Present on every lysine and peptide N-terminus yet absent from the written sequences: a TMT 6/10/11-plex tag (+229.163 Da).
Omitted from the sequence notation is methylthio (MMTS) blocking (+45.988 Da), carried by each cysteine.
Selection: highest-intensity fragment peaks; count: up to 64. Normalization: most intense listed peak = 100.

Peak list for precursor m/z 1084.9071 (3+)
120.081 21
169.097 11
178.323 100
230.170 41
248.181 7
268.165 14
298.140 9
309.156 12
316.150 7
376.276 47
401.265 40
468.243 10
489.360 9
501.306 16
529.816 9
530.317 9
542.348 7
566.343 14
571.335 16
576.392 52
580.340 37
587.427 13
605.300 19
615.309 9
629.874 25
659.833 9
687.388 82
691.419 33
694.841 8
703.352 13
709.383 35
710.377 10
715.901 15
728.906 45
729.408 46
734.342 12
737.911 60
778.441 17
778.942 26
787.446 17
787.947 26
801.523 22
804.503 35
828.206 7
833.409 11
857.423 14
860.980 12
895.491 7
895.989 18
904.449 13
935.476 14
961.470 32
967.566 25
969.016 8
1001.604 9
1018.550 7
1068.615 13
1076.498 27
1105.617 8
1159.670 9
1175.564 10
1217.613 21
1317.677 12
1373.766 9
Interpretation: KVN(deam)AEGTVDTVFSEVCTYLDSLK (0.98)
Precursor mass error: +2.5 ppm
Bonds covered: 19 of 22
Protein: Adenylate kinase isoenzyme 1 (Ak1, Q9R0Y5)
Protein positions: 172-194
Species: Mus musculus
Observed mass: 3251.699 Da
Peak identities:
687.388,b9^2
737.911,b10^2
576.392,y3
376.276,y1
729.408,b10-H2O^2 13C
728.906,b10-H2O^2
230.170,intact tag
401.265,b3^2
580.340,b7^2
804.503,y5
691.419,y4
787.947,b11^2 13C
778.942,b11-H2O^2 13C
629.874,b8^2
967.566,y6
801.523,b3
120.081,imm. F
1217.613,y8
895.989,b13-NH3^2
778.441,b11-H2O^2
787.446,b11^2
501.306,b5^2
571.335,b7-H2O^2
1068.615,y7
587.427,b1
860.980,b12^2
489.360,y2
1159.670,b7
298.140,internal TVD-H2O
1373.766,b9
1001.604,b5
530.317,b6^2 13C
529.816,b6^2
969.016,b14^2
316.150,internal TVD
895.491,b13-H2O^2
1018.550,b15^2

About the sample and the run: Sample species: Mus musculus. Protein digestion was performed with trypsin. The measurements were made on Orbitrap Fusion Lumos.